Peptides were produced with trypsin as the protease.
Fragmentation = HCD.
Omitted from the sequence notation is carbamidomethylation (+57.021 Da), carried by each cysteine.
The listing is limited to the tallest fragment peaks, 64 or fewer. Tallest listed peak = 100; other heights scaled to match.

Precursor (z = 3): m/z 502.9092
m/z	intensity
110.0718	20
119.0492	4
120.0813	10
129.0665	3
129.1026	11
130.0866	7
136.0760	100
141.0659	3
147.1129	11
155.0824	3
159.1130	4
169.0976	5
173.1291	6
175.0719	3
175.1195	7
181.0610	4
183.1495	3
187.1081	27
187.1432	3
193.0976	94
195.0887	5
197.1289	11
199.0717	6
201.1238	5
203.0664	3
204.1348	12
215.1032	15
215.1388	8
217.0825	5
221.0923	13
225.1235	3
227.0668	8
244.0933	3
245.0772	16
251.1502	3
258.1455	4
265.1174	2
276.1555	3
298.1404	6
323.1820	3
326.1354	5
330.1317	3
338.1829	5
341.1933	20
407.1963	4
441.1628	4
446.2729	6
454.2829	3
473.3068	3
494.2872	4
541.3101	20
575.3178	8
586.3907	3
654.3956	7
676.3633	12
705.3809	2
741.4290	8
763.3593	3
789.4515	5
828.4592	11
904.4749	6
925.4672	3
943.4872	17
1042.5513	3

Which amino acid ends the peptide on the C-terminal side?
Lysine, symbol K.

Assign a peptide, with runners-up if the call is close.
GYEDVDSSISLHGK (confidence 99%)

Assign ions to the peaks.
- 147.1129: y1
- 204.1348: y2
- 341.1933: y3
- 454.2829: y4
- 541.3101: y5
- 654.3956: y6
- 741.4290: y7
- 828.4592: y8
- 943.4872: y9
- 1042.5513: y10
- 221.0923: b2
- 129.1026: y1-H2O
- 130.0866: y1-NH3
- 187.1081: y2-NH3
- 323.1820: y3-H2O
- 925.4672: y9-H2O
- 193.0976: a2
- 173.1291: internal SI-CO
- 175.0719: internal SS
- 195.0887: internal HG
- 201.1238: internal SI
- 203.0664: internal DS
- 215.1032: internal DV
- 217.0825: internal ED-CO
- 227.0668: internal ED-H2O
- 245.0772: internal ED
- 251.1502: internal LH
- 330.1317: internal DVD
- 338.1829: internal SLH
- 110.0718: Imm-H
- 136.0760: Imm-Y

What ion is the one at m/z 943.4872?
Assignment for m/z 943.4872: y9, i.e. the last 9 residues (DSSISLHGK), charge 1+.

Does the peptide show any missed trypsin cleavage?
Missed cleavages: none.

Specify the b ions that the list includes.
b2.

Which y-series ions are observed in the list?
y1, y2, y3, y4, y5, y6, y7, y8, y9 and y10.